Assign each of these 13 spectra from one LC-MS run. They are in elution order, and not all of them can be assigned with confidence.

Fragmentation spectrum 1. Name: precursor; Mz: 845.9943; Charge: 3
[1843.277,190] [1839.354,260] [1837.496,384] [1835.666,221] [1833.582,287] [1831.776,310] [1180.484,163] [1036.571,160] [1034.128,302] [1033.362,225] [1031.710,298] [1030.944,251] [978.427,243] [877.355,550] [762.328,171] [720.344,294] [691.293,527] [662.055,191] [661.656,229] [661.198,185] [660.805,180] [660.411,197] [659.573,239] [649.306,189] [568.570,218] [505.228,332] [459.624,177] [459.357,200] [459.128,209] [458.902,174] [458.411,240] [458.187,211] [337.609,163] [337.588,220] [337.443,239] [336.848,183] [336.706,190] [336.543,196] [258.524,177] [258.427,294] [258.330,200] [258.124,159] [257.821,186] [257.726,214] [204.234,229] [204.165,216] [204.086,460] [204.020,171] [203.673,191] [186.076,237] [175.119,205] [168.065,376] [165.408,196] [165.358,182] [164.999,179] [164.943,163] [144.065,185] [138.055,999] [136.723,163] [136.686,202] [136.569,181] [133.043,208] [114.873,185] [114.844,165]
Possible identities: {"(+229.16)-C(+57.02)DADADC(+57.02)M(+15.99)DGSDEEAC(+57.02)GTGVR": "probable, 90%"}
Modified residues: a TMT 6/10/11-plex tag on the N-terminus, carbamidomethylation on C1, carbamidomethylation on C7, oxidation on M8 and carbamidomethylation on C16 | Calculated mass: 2534.9457 Da
Ions assigned: imm(C(cam)) = 133.043 | y1+ = 175.119 | b2+ = 505.228 | y6+ = 649.306 | b4+ = 691.293 | y7+ = 720.344 | b5+ = 762.328 | b6+ = 877.355 | y9+ = 978.427 | y11+ = 1180.484

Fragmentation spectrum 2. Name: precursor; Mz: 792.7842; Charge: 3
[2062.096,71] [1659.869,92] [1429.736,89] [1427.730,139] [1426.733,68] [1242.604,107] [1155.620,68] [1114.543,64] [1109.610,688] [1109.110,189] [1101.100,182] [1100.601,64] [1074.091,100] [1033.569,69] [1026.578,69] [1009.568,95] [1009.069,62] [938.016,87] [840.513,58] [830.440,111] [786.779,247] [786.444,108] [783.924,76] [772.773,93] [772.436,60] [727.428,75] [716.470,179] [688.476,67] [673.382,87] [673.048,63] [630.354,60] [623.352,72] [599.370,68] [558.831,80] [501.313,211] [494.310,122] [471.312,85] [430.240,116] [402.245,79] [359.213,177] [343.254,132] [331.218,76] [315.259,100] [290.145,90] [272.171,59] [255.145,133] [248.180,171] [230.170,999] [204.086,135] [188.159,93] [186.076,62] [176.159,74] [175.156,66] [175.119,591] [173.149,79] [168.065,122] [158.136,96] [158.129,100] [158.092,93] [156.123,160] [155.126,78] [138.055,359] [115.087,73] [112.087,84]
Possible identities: {"(+229.16)-EK(+229.16)PSTEEEK(+229.16)EVGGLR as its M+1 isotope": "secure, 99%"}
Modified residues: a TMT 6/10/11-plex tag on the N-terminus, a TMT 6/10/11-plex tag on K2 and a TMT 6/10/11-plex tag on K9 | Calculated mass: 2374.3312 Da
Ions assigned: imm(R-NH3) = 112.087 | y1-NH3+ = 158.092 | y1+ = 175.119 | cleaved tag = 230.170 | a1+ = 331.218 | b1+ = 359.213 | y4+ = 402.245 | y7++ = 494.310 | y5+ = 501.313 | y8++ = 558.831 | y9++ = 623.352 | y6+ = 630.354 | y14+++ = 673.048 | y14+++ 13C = 673.382 | a2+ = 688.476 | b2+ = 716.470 | precursor-H2O+++ = 786.444 | precursor-NH3+++ = 786.779 | y13++ = 830.440 | b10++ = 938.016 | y14++ = 1009.069 | y14++ 13C = 1009.568 | y13+ = 1659.869

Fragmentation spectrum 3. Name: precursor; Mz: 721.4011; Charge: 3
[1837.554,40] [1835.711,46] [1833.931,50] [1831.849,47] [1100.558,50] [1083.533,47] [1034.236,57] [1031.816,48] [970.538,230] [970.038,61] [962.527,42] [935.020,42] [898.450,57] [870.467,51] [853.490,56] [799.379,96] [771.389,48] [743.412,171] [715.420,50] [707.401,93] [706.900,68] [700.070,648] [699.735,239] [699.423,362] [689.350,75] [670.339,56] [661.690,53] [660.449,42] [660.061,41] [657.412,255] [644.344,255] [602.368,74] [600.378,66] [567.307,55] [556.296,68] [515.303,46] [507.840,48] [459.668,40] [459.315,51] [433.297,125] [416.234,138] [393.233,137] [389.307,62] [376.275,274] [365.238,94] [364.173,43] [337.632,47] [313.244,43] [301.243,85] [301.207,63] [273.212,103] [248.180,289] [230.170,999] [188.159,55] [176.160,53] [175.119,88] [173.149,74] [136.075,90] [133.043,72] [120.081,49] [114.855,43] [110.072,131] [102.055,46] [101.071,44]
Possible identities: {"(+229.16)-YYNEVGQK(+229.16)PTM(+15.99)K(+229.16) as its M+1 isotope": "favoured, 70%", "(+229.16)-YYNEVGQK(+229.16)P(+15.99)TMK(+229.16) as its M+1 isotope": "outside chance, 10%", "something else": "outside chance, 20%"}
Positional isomers that this scan does not fully resolve.
Ions assigned (best match): imm(Q) = 101.071 | imm(E) = 102.055 | imm(Y) = 136.075 | cleaved tag = 230.170 | a1+ = 365.238 | y1+ = 376.275 | b1+ = 393.233 | y2-CH4SO+ = 459.315 | b2+ = 556.296 | y4-CH4SO+ = 657.412 | b3+ = 670.339 | precursor-CH4SO+++ = 699.735 | precursor-CH4SO+++ 13C = 700.070 | a4+ = 771.389 | b4+ = 799.379 | b5+ = 898.450 | b7+ = 1083.533

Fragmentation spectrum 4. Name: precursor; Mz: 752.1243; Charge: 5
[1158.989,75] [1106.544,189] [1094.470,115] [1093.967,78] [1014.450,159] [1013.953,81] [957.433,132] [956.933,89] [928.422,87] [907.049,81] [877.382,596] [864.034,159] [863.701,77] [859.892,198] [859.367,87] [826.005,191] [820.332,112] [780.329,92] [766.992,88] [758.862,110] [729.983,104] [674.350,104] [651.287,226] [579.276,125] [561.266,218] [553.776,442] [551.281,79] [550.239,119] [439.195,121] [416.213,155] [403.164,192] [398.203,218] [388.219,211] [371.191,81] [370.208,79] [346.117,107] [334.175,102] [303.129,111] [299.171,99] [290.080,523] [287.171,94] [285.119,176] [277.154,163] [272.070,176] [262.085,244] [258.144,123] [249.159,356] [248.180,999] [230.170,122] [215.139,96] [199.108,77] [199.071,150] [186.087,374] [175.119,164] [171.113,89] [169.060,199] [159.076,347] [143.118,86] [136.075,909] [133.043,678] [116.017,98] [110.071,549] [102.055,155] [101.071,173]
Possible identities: {"(+229.16)-TGSGLYLGQC(+57.02)ELC(+57.02)EC(+57.02)NGHSDLC(+57.02)HPETGAC(+57.02)SR as its M+2 isotope": "outside chance, 30%", "(+229.16)-TGSGLYLGQC(+57.02)ELC(+57.02)EC(+57.02)N(+0.98)GHSDLC(+57.02)HPETGAC(+57.02)SR as its M+1 isotope": "outside chance, 25%", "something else": "uncertain, 45%"}
The 1 Da shift has two readings: isotope or deamidation.
Ions assigned (best match): imm(Q) = 101.071 | imm(E) = 102.055 | imm(H) = 110.071 | imm(C(cam)) = 133.043 | imm(Y) = 136.075 | y1+ = 175.119 | cleaved tag = 230.170 | int SGL = 258.144 | int LGQ = 299.171 | int GLY = 334.175 | int GQC(+57.02) = 346.117 | int C(+57.02)EL = 403.164 | y8++ = 439.195 | y5+ = 550.239 | y6+ = 651.287 | y7+ = 780.329 | y8-H2O+ = 859.367 | y8+ = 877.382

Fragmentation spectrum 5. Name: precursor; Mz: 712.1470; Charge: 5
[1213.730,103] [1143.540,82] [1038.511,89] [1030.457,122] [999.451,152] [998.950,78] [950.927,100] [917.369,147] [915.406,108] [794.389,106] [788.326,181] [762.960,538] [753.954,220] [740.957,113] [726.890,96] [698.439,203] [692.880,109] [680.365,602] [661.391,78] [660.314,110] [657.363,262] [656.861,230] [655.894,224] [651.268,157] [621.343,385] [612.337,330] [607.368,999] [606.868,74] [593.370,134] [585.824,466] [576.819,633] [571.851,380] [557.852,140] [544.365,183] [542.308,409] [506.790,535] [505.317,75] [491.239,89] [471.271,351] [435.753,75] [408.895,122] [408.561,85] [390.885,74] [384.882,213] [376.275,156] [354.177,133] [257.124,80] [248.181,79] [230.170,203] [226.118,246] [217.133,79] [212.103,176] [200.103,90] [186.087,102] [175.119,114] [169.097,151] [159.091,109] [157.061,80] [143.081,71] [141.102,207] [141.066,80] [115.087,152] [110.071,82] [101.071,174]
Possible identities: {"(+229.16)-RPAASSAAAASAAASSPAGGGGEAQELLEHC(+57.02)GVC(+57.02)R as its M+3 isotope": "probable, 85%", "something else": "outside chance, 15%"}
Modified residues: a TMT 6/10/11-plex tag on the N-terminus, carbamidomethylation on C31 and carbamidomethylation on C34 | Calculated mass: 3552.7001 Da
Ions assigned: imm(Q) = 101.071 | imm(H) = 110.071 | y1+ = 175.119 | int AGG = 186.087 | int PAG = 226.118 | cleaved tag = 230.170 | b7++ = 435.753 | b8++ = 471.271 | y4+ = 491.239 | b9++ = 506.790 | b10++ = 542.308 | b11-H2O++ = 576.819 | b11++ = 585.824 | b12-H2O++ = 612.337 | b12++ = 621.343 | y5+ = 651.268 | b13++ = 656.861 | b13++ 13C = 657.363 | b15-H2O++ = 726.890 | y6+ = 788.326 | y7+ = 917.369 | y19++ = 998.950 | y19++ 13C = 999.451 | y8+ = 1030.457 | y9+ = 1143.540

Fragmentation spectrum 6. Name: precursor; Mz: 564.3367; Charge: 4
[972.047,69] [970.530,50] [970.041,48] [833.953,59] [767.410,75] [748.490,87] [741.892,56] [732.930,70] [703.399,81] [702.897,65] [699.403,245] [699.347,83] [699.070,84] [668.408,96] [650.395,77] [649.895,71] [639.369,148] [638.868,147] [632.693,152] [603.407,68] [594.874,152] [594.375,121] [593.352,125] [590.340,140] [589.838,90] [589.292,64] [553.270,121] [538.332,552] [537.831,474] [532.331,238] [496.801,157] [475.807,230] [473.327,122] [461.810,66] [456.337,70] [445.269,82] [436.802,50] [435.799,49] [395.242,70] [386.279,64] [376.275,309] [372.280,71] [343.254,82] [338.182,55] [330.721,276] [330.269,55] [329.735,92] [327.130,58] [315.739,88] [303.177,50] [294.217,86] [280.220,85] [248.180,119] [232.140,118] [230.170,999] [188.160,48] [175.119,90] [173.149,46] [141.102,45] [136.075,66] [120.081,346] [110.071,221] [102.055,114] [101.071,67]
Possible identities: {"(+229.16)-K(+229.16)ALTSDIFEEQRK(+229.16) as its M+2 isotope": "secure, 99%"}
Modified residues: a TMT 6/10/11-plex tag on the N-terminus, a TMT 6/10/11-plex tag on K1 and a TMT 6/10/11-plex tag on K13 | Calculated mass: 2251.3145 Da
Ions assigned: imm(Q) = 101.071 | imm(E) = 102.055 | imm(F) = 120.081 | cleaved tag = 230.170 | b1++ = 294.217 | b2++ = 329.735 | y3++ = 330.721 | y1+ = 376.275 | b3++ = 386.279 | y4++ = 395.242 | b4++ = 436.802 | b6++ = 537.831 | b6++ 13C = 538.332 | y7++ = 589.838 | y7++ 13C = 590.340 | b7++ = 594.375 | b7++ 13C = 594.874

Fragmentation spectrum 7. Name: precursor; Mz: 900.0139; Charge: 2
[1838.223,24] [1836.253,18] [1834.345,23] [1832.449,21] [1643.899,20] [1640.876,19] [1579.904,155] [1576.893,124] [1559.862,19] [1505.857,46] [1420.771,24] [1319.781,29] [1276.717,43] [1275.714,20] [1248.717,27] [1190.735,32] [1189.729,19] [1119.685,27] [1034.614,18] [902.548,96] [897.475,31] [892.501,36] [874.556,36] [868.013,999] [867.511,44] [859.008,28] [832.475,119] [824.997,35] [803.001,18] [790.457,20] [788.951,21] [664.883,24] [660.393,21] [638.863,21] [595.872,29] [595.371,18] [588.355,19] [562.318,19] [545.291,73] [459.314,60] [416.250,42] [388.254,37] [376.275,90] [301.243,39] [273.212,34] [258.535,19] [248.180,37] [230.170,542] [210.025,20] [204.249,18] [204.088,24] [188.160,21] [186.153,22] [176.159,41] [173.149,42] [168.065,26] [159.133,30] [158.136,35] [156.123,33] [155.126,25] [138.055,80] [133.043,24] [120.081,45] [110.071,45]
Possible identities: {"(+229.16)-WEK(+229.16)PFEM(+15.99)K(+229.16) as its M+1 isotope": "favoured, 65%", "something else": "outside chance, 35%"}
Ions assigned: imm(F) = 120.081 | cleaved tag = 230.170 | y1+ = 376.275 | a1+ = 388.254 | b1+ = 416.250 | y2-CH4SO+ = 459.314 | b2+ = 545.291 | y3-CH4SO+ = 588.355 | y5-CH4SO+ = 832.475 | precursor-CH4SO++ = 867.511 | precursor-CH4SO++ 13C = 868.013 | a3+ = 874.556 | b3+ = 902.548 | y6-CH4SO+ = 1189.729 | y6-CH4SO+ 13C = 1190.735 | b6+ = 1275.714 | b6+ 13C = 1276.717

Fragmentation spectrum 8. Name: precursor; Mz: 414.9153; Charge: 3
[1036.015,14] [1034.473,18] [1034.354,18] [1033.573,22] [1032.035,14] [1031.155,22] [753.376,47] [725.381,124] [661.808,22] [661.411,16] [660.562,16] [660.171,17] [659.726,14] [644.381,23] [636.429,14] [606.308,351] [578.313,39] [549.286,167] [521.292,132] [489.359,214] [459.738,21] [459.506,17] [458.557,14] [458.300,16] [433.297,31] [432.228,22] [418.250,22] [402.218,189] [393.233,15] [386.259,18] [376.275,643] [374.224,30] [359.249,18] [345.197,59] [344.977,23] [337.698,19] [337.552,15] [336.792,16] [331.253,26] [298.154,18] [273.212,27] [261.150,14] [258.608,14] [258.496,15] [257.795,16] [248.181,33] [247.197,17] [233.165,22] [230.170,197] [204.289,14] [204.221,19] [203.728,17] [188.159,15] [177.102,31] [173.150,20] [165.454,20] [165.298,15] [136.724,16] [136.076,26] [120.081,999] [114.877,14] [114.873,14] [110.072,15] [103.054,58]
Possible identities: {"(+229.16)-DGFGFIK(+229.16) as its M+1 isotope": "secure, 99%"}
Modified residues: a TMT 6/10/11-plex tag on the N-terminus and a TMT 6/10/11-plex tag on K7 | Calculated mass: 1240.7222 Da
Ions assigned: imm(F) = 120.081 | cleaved tag = 230.170 | b1+ = 345.197 | y1-NH3+ = 359.249 | a2+ = 374.224 | y1+ = 376.275 | b2+ = 402.218 | y2+ = 489.359 | a3+ = 521.292 | b3+ = 549.286 | a4+ = 578.313 | b4+ = 606.308 | y3+ = 636.429 | a5+ = 725.381 | b5+ = 753.376

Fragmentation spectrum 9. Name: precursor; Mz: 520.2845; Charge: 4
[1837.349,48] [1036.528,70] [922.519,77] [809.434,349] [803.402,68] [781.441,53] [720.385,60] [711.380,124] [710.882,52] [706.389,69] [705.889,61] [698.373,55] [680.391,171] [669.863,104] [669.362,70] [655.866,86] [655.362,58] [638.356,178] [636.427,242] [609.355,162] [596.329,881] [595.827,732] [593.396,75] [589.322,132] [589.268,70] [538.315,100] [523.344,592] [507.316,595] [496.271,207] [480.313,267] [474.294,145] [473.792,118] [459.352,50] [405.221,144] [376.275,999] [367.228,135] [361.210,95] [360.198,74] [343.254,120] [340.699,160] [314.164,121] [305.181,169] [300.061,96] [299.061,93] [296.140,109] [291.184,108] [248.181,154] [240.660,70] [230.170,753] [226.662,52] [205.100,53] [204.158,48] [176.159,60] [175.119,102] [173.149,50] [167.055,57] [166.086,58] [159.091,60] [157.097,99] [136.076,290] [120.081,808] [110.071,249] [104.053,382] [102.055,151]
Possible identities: {"(+229.16)-MLDK(+229.16)EDFTMMK(+229.16) as its M+2 isotope": "secure, 99%"}
Modified residues: a TMT 6/10/11-plex tag on the N-terminus, a TMT 6/10/11-plex tag on K4 and a TMT 6/10/11-plex tag on K11 | Calculated mass: 2075.1074 Da
Ions assigned: imm(E) = 102.055 | imm(M) = 104.053 | imm(F) = 120.081 | cleaved tag = 230.170 | b1+ = 361.210 | y1+ = 376.275 | b4++ = 473.792 | b2+ = 474.294 | y2+ = 507.316 | b5++ = 538.315 | b3+ = 589.322 | b6++ = 595.827 | b6++ 13C = 596.329 | y3+ = 638.356 | b7++ = 669.362 | b7++ 13C = 669.863 | b8-H2O++ = 710.882 | b8-H2O++ 13C = 711.380

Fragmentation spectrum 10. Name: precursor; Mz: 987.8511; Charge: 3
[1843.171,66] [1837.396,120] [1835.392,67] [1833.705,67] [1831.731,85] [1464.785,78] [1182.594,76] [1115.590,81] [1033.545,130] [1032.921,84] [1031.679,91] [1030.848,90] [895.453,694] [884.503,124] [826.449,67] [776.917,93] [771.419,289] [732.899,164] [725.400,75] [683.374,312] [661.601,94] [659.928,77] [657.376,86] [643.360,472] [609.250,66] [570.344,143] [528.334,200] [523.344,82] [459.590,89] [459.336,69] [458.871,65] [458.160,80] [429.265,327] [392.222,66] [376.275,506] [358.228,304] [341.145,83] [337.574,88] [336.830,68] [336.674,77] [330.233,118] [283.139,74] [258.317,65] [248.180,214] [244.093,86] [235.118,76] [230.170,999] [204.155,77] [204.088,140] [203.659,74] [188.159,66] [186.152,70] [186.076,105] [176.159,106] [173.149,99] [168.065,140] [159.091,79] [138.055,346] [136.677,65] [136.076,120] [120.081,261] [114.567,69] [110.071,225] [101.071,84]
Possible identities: {"(+229.16)-QAVDQISSGFFSPK(+229.16)DPDC(+57.02)FK(+229.16) as its M+1 isotope": "secure, 99%"}
Modified residues: a TMT 6/10/11-plex tag on the N-terminus, a TMT 6/10/11-plex tag on K14, carbamidomethylation on C18 and a TMT 6/10/11-plex tag on K20 | Calculated mass: 2959.5358 Da
Ions assigned: imm(Q) = 101.071 | imm(F) = 120.081 | cleaved tag = 230.170 | int DQ = 244.093 | a1+ = 330.233 | b1+ = 358.228 | y1+ = 376.275 | b2+ = 429.265 | y2+ = 523.344 | b3+ = 528.334 | int PK(+229.16)D = 570.344 | b4+ = 643.360 | int SPK(+229.16)D = 657.376 | y3+ = 683.374 | y8++ = 732.899 | b5+ = 771.419 | b6+ = 884.503 | y5+ = 895.453 | b15++ = 1033.545 | b9+ = 1115.590 | y8+ = 1464.785

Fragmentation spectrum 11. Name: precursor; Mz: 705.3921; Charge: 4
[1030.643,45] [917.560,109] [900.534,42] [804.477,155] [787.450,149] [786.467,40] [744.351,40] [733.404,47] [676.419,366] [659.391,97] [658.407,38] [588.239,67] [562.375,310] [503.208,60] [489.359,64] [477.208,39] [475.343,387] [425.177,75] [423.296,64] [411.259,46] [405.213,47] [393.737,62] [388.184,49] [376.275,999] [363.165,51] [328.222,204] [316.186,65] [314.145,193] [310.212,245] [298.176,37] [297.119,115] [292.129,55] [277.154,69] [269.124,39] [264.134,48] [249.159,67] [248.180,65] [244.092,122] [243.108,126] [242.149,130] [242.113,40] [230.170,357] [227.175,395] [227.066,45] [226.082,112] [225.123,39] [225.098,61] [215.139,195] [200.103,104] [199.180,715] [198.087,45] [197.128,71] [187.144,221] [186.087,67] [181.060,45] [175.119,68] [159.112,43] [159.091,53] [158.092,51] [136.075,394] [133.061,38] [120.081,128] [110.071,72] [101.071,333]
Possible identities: {"IITITGTQDQIQNAQYLLQNSVK(+229.16)": "probable, 90%"}
Modified residues: a TMT 6/10/11-plex tag on K23 | Calculated mass: 2817.5439 Da
Ions assigned: imm(Q) = 101.071 | imm(Y) = 136.075 | int NA-CO = 158.092 | int NA = 186.087 | int IT-CO = 187.144 | int IT-H2O = 197.128 | a2+ = 199.180 | int AQ = 200.103 | int IT = 215.139 | b2+ = 227.175 | cleaved tag = 230.170 | int QI = 242.149 | int QN = 243.108 | int QD = 244.092 | int YL-CO = 249.159 | int QY-CO = 264.134 | int YL = 277.154 | int QY = 292.129 | int TIT-H2O = 298.176 | b3-H2O+ = 310.212 | int QNA = 314.145 | int TIT = 316.186 | b3+ = 328.222 | int AQY = 363.165 | y1+ = 376.275 | int TGTQ = 388.184 | y5-H2O++ = 393.737 | int QYL = 405.213 | b4-H2O+ = 423.296 | y2+ = 475.343 | int NAQY = 477.208 | y3+ = 562.375 | y4-H2O+ = 658.407 | y4-NH3+ = 659.391 | y4+ = 676.419 | y5-H2O+ = 786.467 | y5-NH3+ = 787.450 | y5+ = 804.477 | y6-NH3+ = 900.534 | y6+ = 917.560 | y7+ = 1030.643

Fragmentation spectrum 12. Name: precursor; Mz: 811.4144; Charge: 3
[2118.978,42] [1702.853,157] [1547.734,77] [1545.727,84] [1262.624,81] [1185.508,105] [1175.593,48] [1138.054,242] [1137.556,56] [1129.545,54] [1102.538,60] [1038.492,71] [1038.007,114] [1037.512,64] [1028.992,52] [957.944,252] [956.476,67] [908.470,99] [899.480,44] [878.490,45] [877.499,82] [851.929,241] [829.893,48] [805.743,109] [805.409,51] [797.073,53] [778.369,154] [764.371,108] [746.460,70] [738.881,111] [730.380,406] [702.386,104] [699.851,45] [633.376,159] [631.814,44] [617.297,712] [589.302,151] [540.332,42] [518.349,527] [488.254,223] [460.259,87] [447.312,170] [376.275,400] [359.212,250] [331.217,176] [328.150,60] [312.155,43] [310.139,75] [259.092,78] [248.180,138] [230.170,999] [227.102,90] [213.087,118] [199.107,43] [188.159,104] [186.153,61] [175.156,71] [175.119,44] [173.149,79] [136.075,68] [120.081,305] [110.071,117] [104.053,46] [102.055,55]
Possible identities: {"(+229.16)-EEEIPETISFEMLDAAK(+229.16) with a sodium ion in place of a proton (+21.982 Da) (unlocalised)": "probable, 90%"}
Ions assigned: imm(E) = 102.055 | imm(M) = 104.053 | imm(F) = 120.081 | int PE-CO = 199.107 | int PE = 227.102 | cleaved tag = 230.170 | int EE = 259.092 | int PET-H2O = 310.139 | int PET = 328.150 | a1+ = 331.217 | b1+ = 359.212 | y1+ = 376.275 | y2+ = 447.312 | a2+ = 460.259 | b2+ = 488.254 | y3+ = 518.349 | a3+ = 589.302 | b3+ = 617.297 | y9++ = 631.814 | y4+ = 633.376 | a4+ = 702.386 | b4+ = 730.380 | y11++ = 738.881 | y5+ = 746.460 | precursor-H2O+++ = 805.409 | precursor-NH3+++ = 805.743 | y13++ = 851.929 | y6+ = 877.499 | y14++ = 908.470 | b6+ = 956.476 | y16-NH3++ = 1028.992 | y16++ = 1037.512 | y16++ 13C = 1038.007 | y8+ = 1175.593 | y9+ = 1262.624 | y13+ = 1702.853

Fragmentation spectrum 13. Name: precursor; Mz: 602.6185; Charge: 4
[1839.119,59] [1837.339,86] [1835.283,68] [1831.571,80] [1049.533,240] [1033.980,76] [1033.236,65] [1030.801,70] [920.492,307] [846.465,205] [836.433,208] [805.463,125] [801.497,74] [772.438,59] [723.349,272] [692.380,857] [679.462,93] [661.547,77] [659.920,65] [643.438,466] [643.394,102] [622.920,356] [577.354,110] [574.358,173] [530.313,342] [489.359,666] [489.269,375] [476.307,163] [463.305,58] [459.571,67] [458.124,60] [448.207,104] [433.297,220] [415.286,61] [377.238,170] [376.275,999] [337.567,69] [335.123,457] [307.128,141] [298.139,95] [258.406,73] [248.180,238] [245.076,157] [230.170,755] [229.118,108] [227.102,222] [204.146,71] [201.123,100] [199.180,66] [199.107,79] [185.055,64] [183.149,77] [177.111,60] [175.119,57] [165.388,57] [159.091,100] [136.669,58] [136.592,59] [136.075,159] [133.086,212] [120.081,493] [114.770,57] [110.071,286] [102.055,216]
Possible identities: {"(+229.16)-FVTDIDELGK(+229.16)DLLLK(+229.16) as its M+1 isotope": "secure, 99%"}
Modified residues: a TMT 6/10/11-plex tag on the N-terminus, a TMT 6/10/11-plex tag on K10 and a TMT 6/10/11-plex tag on K15 | Calculated mass: 2405.4390 Da
Ions assigned: imm(E) = 102.055 | imm(F) = 120.081 | cleaved tag = 230.170 | y1+ = 376.275 | b1+ = 377.238 | b2+ = 476.307 | y2+ = 489.359 | int GK(+229.16)D = 530.313 | b3+ = 577.354 | y7++ = 622.920 | int LGK(+229.16)D = 643.394 | y8++ = 679.462 | b4+ = 692.380 | y10++ = 801.497 | b5+ = 805.463 | b11++ = 846.465 | b6+ = 920.492 | b7+ = 1049.533

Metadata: The sample was prepared from Mus musculus. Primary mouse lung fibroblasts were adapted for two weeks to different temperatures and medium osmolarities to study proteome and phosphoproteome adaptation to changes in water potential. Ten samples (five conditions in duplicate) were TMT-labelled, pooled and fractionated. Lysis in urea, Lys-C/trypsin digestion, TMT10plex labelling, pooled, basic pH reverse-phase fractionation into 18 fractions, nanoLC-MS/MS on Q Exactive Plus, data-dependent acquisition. Sample details: material: primary lung fibroblasts; tmt channels: control, hypoosmotic, hyperosmotic, low temperature, high temperature (duplicates) mixed in one run. Proteolytic enzyme: trypsin. Fragmented using HCD.